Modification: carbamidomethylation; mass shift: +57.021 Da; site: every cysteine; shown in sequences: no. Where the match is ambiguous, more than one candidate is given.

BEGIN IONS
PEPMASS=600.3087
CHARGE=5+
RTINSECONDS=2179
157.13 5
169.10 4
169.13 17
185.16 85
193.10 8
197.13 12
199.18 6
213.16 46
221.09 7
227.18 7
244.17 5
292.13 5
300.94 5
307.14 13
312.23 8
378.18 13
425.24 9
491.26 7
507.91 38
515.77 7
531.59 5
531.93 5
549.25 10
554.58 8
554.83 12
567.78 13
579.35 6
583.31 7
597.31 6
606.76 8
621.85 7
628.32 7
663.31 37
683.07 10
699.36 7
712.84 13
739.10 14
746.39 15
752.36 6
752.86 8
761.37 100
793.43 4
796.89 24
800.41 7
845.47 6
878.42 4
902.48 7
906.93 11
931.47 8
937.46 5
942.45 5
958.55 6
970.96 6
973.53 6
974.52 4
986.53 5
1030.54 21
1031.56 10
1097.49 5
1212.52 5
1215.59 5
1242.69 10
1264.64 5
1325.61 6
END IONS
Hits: {"VIVLNHPGQVGAGYAPVLDCHTAHIACK": "99%"}
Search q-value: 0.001 | Residues whose order the peaks leave open: V1-I2, L4-Q9, C27-K28
Peak assignments: 169.10 internal AP | 169.13 internal PV-CO | 185.16 a2 | 193.10 internal GY-CO | 197.13 internal PV | 213.16 b2 | 221.09 internal GY | 292.13 internal AGY | 307.14 y2 | 312.23 b3 | 378.18 y3 | 425.24 internal PVLD | 491.26 y4 | 507.91 y13+++ | 531.59 y14+++ | 531.93 y14+++ isotope | 549.25 y9++ | 606.76 y10++ | 621.85 b13++ | 628.32 y5 | 663.31 y11++ | 699.36 y6 | 712.84 y12++ | 752.36 y13-H2O++ | 752.86 y13-NH3++ | 761.37 y13++ | 796.89 y14++ | 800.41 y7 | 878.42 y15++ | 906.93 y16++ | 937.46 y8 | 942.45 y17++ | 958.55 b9 | 970.96 y18++ | 1097.49 y9 | 1212.52 y10 | 1242.69 b13 | 1325.61 y11

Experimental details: Experimental condition: organism: Botrytis cinerea; strain: B05.10; material: mycelium; genotype: wild type; medium: YEPD; extract: anti-lactyllysine enriched tryptic peptides. Proteolytic enzyme: trypsin. Which instrument and fragmentation? Q Exactive HF and HCD.